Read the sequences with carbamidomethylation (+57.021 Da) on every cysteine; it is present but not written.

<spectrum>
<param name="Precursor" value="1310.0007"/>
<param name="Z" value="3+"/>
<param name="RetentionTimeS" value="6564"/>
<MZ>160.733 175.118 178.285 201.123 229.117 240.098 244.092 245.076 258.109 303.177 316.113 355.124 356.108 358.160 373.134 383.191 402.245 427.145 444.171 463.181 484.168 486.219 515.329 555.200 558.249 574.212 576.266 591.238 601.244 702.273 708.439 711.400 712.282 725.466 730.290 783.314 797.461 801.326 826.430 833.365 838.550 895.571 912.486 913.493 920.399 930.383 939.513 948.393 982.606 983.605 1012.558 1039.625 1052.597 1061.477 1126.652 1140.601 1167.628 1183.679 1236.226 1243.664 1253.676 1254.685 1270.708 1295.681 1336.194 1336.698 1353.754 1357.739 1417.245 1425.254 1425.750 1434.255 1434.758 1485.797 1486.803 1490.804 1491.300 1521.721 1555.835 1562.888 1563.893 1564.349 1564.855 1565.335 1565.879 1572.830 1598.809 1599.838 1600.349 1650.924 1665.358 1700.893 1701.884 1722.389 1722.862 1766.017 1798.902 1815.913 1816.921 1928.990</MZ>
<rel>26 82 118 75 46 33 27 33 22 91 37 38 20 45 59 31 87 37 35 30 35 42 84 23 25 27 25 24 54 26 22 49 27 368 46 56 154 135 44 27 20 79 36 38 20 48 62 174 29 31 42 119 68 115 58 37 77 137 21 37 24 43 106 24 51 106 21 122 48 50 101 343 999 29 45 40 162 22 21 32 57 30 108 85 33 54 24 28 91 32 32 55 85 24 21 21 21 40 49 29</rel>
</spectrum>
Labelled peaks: 175.118 -> y1; 201.123 -> a2; 229.117 -> b2; 240.098 -> internal EQ-H2O; 244.092 -> internal QD; 245.076 -> internal DE; 258.109 -> internal EQ; 303.177 -> y2; 316.113 -> internal DEA; 355.124 -> internal EQD-H2O; 358.160 -> b3; 373.134 -> internal EQD; 383.191 -> internal PVGE; 402.245 -> y3; 444.171 -> internal QDEA; 463.181 -> internal DEAF; 486.219 -> b4; 515.329 -> y4; 601.244 -> b5; 708.439 -> y6-NH3; 712.282 -> b6-H2O; 725.466 -> y6; 730.290 -> b6; 783.314 -> b7-H2O; 801.326 -> b7; 838.550 -> y7; 895.571 -> y8; 920.399 -> a8; 930.383 -> b8-H2O; 948.393 -> b8; 982.606 -> y9; 983.605 -> y9 isotope; 1039.625 -> y10; 1061.477 -> b9; 1126.652 -> y11; 1183.679 -> y12; 1253.676 -> y13-NH3; 1270.708 -> y13; 1336.194 -> y26^2+; 1336.698 -> y26^2+ isotope; 1357.739 -> y14; 1425.254 -> y28-H2O^2+; 1425.750 -> y28-NH3^2+; 1434.255 -> y28^2+; 1434.758 -> y28^2+ isotope; 1485.797 -> y15; 1486.803 -> y15 isotope; 1490.804 -> y29^2+; 1572.830 -> y16; 1599.838 -> y31^2+; 1600.349 -> y31^2+ isotope; 1700.893 -> y17; 1701.884 -> y17 isotope; 1798.902 -> y18-NH3; 1815.913 -> y18; 1816.921 -> y18 isotope; 1928.990 -> y19
Interpretation: DLEQDEAFIPVGESLKDLIDQSQSSGSGSGLPLLVQR
ID confidence: confident, 99%
Intensity explained: 72%
Protein match: Bone morphogenetic protein receptor type-1A (BMPR1A, P36894)
Organism: Homo sapiens

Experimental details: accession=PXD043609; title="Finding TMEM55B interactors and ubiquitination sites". The analysed material came from Homo sapiens. Conditions of this sample: strain: U2OS; material: cells; genotype: overexpression of TMEM55B-GFP; extract: GFP immunoprecipitation, gel bands. Digestion protease: trypsin. Peptides were fragmented with HCD and the spectra were recorded on Orbitrap Fusion Lumos.